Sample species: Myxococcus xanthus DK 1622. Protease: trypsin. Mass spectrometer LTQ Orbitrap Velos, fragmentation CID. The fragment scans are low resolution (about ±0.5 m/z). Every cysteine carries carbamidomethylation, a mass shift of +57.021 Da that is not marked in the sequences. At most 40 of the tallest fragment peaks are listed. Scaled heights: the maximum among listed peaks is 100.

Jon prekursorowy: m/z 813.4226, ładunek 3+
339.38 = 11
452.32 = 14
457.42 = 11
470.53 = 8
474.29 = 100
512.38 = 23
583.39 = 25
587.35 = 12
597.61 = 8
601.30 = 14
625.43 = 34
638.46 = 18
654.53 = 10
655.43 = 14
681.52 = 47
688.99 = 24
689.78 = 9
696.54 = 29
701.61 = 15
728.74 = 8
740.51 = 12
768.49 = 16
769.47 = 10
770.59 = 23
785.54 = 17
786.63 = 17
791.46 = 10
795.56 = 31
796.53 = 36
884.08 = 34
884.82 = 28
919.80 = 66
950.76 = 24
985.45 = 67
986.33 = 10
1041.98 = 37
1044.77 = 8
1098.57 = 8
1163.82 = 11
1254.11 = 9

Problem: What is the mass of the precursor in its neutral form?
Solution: 2437.246 Da, calculated as (m/z − 1.00728) × 3.

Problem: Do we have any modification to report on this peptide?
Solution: No.

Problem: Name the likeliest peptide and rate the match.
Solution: ENILMALNYTPDIPIGGGGVTHR (secure, 99%)

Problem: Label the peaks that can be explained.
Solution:
| m/z | ion |
|---|---|
| 512.38 | y4 |
| 740.51 | y8 |
| 950.76 | y10 |
| 638.46 | y13^2 |
| 884.08 | y17^2 |
| 919.80 | y18^2 |
| 985.45 | y19^2 |
| 1041.98 | y20^2 |
| 1098.57 | y21^2 |
| 470.53 | b4 |
| 601.30 | b5 |
| 785.54 | b7 |
| 1163.82 | b10 |
| 452.32 | b4-H2O |
| 583.39 | b5-H2O |
| 655.43 | b6-NH3 |
| 768.49 | b7-NH3 |
| 770.59 | y15^2 or y22^3 |
| 769.47 | b7-NH3 13C |

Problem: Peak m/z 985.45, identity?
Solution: Peak at m/z 985.45, assigned y19^2: the last 19 residues (MALNYTPDIPIGGGGVTHR), charge 2+.

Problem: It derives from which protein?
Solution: Outer membrane protein beta-barrel domain-containing protein (MXAN_5686, Q1D0J9), residues 157 to 179.